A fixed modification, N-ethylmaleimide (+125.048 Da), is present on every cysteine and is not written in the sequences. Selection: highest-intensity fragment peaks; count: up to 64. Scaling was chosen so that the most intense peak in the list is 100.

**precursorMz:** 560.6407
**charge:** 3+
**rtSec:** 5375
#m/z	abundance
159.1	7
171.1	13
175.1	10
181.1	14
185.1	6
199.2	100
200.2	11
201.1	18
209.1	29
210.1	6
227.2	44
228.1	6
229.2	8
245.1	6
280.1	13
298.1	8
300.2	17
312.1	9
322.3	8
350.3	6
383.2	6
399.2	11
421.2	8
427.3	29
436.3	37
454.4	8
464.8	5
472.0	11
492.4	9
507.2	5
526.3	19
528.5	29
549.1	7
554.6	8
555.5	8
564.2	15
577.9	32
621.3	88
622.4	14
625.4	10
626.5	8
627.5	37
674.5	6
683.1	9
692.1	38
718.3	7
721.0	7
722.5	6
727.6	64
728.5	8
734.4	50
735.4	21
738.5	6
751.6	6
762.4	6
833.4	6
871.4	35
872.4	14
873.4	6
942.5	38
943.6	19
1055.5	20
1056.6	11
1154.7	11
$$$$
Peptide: (+26.02)-VTAEVVLAHLGGGSTSR
Probability: 0.75
Observed mass: 1678.900 Da
Ion assignments: y1 = 175.1 | a2 = 199.2 | b2-H2O = 209.1 | b2 = 227.2 | y2-NH3 = 245.1 | b3-H2O = 280.1 | b3 = 298.1 | a4 = 399.2 | b4 = 427.3 | y9 2+ = 436.3 | b9-H2O 2+ = 464.8 | y10 2+ = 472.0 | y5 = 507.2 | b5 = 526.3 | y11 2+ = 528.5 | y6 = 564.2 | y12 2+ = 577.9 | y7 = 621.3 | y7 13C = 622.4 | b6 = 625.4 | y13 2+ = 627.5 | y14-H2O 2+ = 683.1 | y14 2+ = 692.1 | y15 2+ = 727.6 | y8 = 734.4 | y8 13C = 735.4 | b7 = 738.5 | y9 = 871.4 | y9 13C = 872.4 | y10 = 942.5 | y10 13C = 943.6 | y11 = 1055.5 | y11 13C = 1056.6 | y12 = 1154.7

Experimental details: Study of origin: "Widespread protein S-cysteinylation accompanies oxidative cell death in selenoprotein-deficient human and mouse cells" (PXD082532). The study's record names Homo sapiens and Mus musculus. Recorded for this sample: extract: in-gel tryptic digest. Enzyme: trypsin. Instrument and fragmentation method: Orbitrap Fusion Lumos, HCD. Fragment m/z values are accurate only to about 0.5.